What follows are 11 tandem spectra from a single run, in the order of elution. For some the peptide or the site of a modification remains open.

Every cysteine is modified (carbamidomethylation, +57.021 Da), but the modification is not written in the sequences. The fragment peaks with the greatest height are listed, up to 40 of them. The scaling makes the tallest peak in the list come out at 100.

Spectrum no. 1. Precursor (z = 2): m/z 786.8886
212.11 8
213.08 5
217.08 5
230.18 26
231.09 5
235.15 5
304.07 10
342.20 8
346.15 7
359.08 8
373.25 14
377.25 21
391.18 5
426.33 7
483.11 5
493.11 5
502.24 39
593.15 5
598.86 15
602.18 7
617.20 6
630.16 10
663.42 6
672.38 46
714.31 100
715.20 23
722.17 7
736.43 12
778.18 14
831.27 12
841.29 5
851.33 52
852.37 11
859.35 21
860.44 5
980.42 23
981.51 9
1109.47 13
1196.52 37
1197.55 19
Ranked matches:
1. TKFSEEHPDEVVR [99%]
Intensity explained: 84%; Cleavages seen: 10 of 12; Protein's organism: Bacillus subtilis; Residues whose order the peaks leave open: V11-R13
Fragment annotation: 212.11 [b2-H2O] | 230.18 [b2] | 359.08 [b3-H2O] | 373.25 [y3] | 377.25 [b3] | 426.33 [y7^2+] | 502.24 [y4] | 593.15 [b5] | 598.86 [y10^2+] | 617.20 [y5] | 663.42 [y11-H2O^2+] | 672.38 [y11^2+] | 714.31 [y6] | 715.20 [y6 M+1] | 722.17 [b6] | 736.43 [y12^2+] | 841.29 [b7-H2O] | 851.33 [y7] | 852.37 [y7 M+1] | 859.35 [b7] | 860.44 [b7 M+1] | 980.42 [y8] | 981.51 [y8 M+1] | 1109.47 [y9] | 1196.52 [y10] | 1197.55 [y10 M+1]

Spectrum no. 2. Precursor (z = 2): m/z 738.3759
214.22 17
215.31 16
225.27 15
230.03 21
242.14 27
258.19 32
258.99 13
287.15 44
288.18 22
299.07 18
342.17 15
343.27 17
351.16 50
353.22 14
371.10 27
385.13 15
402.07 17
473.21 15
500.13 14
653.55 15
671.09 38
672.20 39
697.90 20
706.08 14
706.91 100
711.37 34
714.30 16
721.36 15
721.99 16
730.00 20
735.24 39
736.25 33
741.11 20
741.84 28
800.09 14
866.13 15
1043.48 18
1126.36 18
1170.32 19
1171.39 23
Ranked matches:
1. KLGAEIEPTADGM[+15.9949]K [90%]
Intensity explained: 25%; Cleavages seen: 4 of 13; Protein's organism: Bacillus subtilis; Residues whose order the peaks leave open: K1-L2, A4-E7, P8-D11, G12-K14
Fragment annotation: 214.22 [a2] | 225.27 [b2-NH3] | 242.14 [b2] | 299.07 [b3] | 342.17 [a4] | 351.16 [y3] | 353.22 [b4-NH3] | 371.10 [b7^2+] | 735.24 [y7] | 741.11 [b7]

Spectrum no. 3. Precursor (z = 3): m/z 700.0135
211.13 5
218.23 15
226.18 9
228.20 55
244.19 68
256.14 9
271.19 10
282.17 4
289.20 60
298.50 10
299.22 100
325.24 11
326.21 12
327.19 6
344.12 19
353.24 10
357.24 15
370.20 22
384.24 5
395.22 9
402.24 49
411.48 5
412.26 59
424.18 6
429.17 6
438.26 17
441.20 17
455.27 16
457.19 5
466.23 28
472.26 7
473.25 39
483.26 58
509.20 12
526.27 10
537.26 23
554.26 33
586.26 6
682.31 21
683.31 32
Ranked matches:
1. TASHAVISVKDEGNGMPQEK [60%]
2. ININDTTKWSNQGAMFTR isolated at M+1 [10%]
More than one peptide fits the precursor and some of the fragments.
Fragment annotation for the leading candidate: 384.24 [b8^2+] | 402.24 [y7^2+]

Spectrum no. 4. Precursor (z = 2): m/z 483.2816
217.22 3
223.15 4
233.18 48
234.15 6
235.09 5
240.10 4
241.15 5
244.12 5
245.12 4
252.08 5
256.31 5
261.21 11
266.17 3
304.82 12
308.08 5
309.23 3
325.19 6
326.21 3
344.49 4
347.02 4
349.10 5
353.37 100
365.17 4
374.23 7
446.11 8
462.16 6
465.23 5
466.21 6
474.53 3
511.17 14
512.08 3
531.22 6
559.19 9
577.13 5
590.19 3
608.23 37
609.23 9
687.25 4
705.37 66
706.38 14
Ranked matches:
1. LFPPHNIK [98%]
Intensity explained: 70%; Cleavages seen: 5 of 7; Protein's organism: Bacillus subtilis; Residues whose order the peaks leave open: L1-F2, I7-K8
Fragment annotation: 233.18 [a2] | 261.21 [b2] | 304.82 [y5^2+] | 353.37 [y6^2+] | 374.23 [y3] | 511.17 [y4] | 512.08 [y4 M+1] | 608.23 [y5] | 609.23 [y5 M+1] | 705.37 [y6] | 706.38 [b6]

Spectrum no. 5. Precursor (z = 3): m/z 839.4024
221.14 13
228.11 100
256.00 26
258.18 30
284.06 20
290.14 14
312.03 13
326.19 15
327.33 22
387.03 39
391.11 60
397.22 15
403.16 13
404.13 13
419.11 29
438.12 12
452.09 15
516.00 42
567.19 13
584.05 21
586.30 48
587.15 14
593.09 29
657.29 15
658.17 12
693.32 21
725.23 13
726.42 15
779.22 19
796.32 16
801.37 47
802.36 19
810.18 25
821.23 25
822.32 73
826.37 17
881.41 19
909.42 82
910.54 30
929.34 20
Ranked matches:
1. ALASHICGVPCEEYQGSAPSAALK [90%]
Intensity explained: 44%; Cleavages seen: 8 of 23; Protein's organism: Bacillus subtilis; Residues whose order the peaks leave open: A1-A3, S4-I6, C7-G8, P10-Y14, G16-S17, P19-K24
Fragment annotation: 228.11 [a3] | 256.00 [b3] | 452.09 [a5] | 586.30 [y6] | 587.15 [y6 M+1] | 593.09 [b6] | 657.29 [y7] | 725.23 [a7 or y20^3+] | 801.37 [y9] | 802.36 [y9 M+1] | 810.18 [b8] | 909.42 [b9] | 910.54 [b9 M+1] | 929.34 [y10]

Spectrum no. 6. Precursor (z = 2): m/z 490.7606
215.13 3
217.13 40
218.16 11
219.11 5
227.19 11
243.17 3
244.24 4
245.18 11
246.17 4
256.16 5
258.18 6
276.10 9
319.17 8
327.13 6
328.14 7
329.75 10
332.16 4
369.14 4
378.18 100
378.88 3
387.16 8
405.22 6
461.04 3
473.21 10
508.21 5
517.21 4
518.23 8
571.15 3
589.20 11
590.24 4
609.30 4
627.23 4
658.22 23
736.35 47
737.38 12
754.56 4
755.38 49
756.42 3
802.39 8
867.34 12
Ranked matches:
1. LMFAIEEK [99%]
Intensity explained: 39%; Cleavages seen: 6 of 7; Protein's organism: Bacillus subtilis; Residues whose order the peaks leave open: E7-K8
Fragment annotation: 217.13 [a2] | 227.19 [b2-H2O] | 245.18 [b2] | 258.18 [y2-H2O] | 276.10 [y2] | 387.16 [y3-H2O] | 405.22 [y3] | 518.23 [y4] | 589.20 [y5] | 590.24 [y5 M+1] | 736.35 [y6] | 737.38 [y6 M+1] | 867.34 [y7]

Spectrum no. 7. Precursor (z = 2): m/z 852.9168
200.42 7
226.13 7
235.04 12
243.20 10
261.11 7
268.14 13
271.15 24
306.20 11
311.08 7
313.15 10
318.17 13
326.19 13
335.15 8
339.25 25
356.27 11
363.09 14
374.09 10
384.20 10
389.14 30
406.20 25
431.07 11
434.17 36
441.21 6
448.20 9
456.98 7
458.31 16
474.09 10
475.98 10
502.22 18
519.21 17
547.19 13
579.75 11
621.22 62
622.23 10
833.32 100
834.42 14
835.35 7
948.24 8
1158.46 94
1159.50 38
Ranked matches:
1. AGAAYLPLDPDYPADR [99%]
Intensity explained: 62%; Cleavages seen: 7 of 15; Protein's organism: Bacillus subtilis; Residues whose order the peaks leave open: A1-A4, P7-L8, P10-D11, P13-R16
Fragment annotation: 271.15 [b4] | 406.20 [a5] | 434.17 [b5] | 441.21 [y4-NH3] | 458.31 [y4] | 519.21 [a6] | 547.19 [b6] | 579.75 [y10^2+] | 621.22 [y5] | 622.23 [y5 M+1] | 833.32 [y7] | 834.42 [y7 M+1] | 948.24 [y8] | 1158.46 [y10] | 1159.50 [y10 M+1]

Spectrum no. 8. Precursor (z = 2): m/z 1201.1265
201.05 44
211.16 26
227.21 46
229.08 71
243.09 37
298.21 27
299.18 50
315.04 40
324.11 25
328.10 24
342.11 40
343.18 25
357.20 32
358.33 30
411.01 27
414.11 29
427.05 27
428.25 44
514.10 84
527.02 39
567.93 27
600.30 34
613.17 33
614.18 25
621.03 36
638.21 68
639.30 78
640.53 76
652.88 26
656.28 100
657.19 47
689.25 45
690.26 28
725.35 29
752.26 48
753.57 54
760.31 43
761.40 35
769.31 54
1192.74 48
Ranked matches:
1. EVLENALIDYPGTLLFVSHDR [90%]
Intensity explained: 46%; Cleavages seen: 8 of 20; Protein's organism: Bacillus subtilis; Residues whose order the peaks leave open: E1-V2, E4-A6, I8-L15, H19-R21
Fragment annotation: 201.05 [a2] | 211.16 [b2-H2O] | 229.08 [b2] | 324.11 [b3-H2O] | 342.11 [b3] | 427.05 [y3] | 514.10 [y4] | 613.17 [y5] | 638.21 [b6-H2O] | 639.30 [b6-NH3] | 656.28 [b6] | 657.19 [b6 M+1] | 752.26 [b7-NH3] | 760.31 [y6] | 769.31 [b7]

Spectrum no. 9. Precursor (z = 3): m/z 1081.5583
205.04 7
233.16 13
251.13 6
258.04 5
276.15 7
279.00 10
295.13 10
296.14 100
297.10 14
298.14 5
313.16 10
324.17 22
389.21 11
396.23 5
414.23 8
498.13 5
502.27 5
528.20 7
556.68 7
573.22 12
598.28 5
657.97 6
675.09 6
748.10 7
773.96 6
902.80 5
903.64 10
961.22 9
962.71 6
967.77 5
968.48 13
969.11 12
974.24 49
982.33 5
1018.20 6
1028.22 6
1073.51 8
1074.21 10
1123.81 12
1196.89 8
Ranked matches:
1. CYPSQTNFVLIDFKRPADELFQALLEK [90%]
Intensity explained: 48%; Cleavages seen: 6 of 26; Protein's organism: Bacillus subtilis; Residues whose order the peaks leave open: C1-Y2, P3-N7, F8-Q22, E26-K27
Fragment annotation: 258.04 [y2-H2O] | 276.15 [y2] | 296.14 [a2] | 324.17 [b2] | 389.21 [y3] | 502.27 [y4] | 573.22 [y5] | 974.24 [y25^3+] | 1196.89 [y20^2+]

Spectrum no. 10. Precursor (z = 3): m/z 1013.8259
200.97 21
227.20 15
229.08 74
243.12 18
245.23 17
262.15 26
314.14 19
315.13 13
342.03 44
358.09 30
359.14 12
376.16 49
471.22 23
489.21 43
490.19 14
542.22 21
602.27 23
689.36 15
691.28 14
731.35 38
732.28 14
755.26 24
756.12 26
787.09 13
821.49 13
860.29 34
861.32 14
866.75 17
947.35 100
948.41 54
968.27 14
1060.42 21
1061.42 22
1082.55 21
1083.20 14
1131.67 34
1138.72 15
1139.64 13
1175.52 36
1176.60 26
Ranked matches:
1. NNIEAFDDKFDEAILEDISEEIINSR [99%]
Intensity explained: 76%; Cleavages seen: 15 of 25; Protein's organism: Bacillus subtilis; Residues whose order the peaks leave open: E4-A5, K9-A13, I14-E16, S25-R26
Fragment annotation: 200.97 [a2] | 229.08 [b2] | 245.23 [y4^2+] | 262.15 [y2] | 314.14 [a3] | 342.03 [b3] | 358.09 [y3-H2O] | 376.16 [y3] | 471.22 [b4 or y4-H2O] | 489.21 [y4] | 490.19 [y4 M+1] | 542.22 [b5] | 602.27 [y5] | 689.36 [b6] | 731.35 [y6] | 732.28 [y6 M+1] | 755.26 [b13^2+] | 860.29 [y7] | 861.32 [y7 M+1] | 947.35 [y8] | 948.41 [y8 M+1] | 1060.42 [y9] | 1061.42 [y18^2+] | 1175.52 [y10] | 1176.60 [y10 M+1]

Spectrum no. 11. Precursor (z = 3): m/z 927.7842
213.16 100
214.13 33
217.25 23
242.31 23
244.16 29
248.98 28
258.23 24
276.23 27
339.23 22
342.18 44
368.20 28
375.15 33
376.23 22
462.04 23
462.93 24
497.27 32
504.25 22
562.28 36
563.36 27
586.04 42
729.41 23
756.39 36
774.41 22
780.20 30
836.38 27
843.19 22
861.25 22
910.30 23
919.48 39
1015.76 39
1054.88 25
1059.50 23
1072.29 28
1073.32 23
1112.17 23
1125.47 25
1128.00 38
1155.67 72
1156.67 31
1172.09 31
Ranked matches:
1. LVEMSNGCICCTLREDLLIEVEK [90%]
Intensity explained: 24%; Cleavages seen: 7 of 22; Protein's organism: Bacillus subtilis; Residues whose order the peaks leave open: L1-V2, M4-N6, G7-C11, T12-I19, E22-K23
Fragment annotation: 213.16 [b2] | 258.23 [y2-H2O] | 276.23 [y2] | 342.18 [b3] | 375.15 [y3] | 504.25 [y4] | 729.41 [y12^2+] | 1054.88 [y17^2+]

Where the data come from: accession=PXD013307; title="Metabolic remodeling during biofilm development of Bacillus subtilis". Sample source (organism): Bacillus subtilis subsp. subtilis NCIB 3610 = ATCC 6051 = DSM 10. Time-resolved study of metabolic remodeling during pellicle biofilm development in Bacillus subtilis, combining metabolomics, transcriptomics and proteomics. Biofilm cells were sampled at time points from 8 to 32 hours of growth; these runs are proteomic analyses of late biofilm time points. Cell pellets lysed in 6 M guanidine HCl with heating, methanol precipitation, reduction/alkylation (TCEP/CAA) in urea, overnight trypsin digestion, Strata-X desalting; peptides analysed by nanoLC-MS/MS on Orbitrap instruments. Sample details: strain: NCIB 3610; material: pellicle biofilm cells; time: 28 h. Cleaved with trypsin. MS2 fragmentation method: HCD. Fragment masses are of low resolution, good to about 0.5 m/z.